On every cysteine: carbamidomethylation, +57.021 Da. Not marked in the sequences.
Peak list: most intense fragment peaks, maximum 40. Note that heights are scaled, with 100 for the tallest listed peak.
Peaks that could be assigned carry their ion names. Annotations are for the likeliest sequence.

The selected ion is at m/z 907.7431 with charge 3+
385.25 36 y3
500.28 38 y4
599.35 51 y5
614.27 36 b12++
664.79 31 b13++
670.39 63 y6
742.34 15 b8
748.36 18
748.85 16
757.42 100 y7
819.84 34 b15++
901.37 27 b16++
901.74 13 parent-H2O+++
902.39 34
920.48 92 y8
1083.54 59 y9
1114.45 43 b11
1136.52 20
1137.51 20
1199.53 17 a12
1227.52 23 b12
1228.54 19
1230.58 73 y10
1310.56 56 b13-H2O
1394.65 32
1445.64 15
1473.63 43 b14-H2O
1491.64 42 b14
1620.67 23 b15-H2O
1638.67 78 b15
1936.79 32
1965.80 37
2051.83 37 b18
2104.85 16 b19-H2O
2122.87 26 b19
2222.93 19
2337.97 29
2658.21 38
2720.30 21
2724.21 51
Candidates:
1. GGGPTEKDPDCITYM[Oxidation]YYSAVDPIR [99%]
Theoretical neutral mass: 2720.2098 Da
Error: -0.9 ppm
Backbone bonds with an ion: 12 of 23

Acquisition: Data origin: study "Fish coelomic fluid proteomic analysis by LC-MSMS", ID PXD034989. The protease here was trypsin. The measurements were made on timsTOF Pro.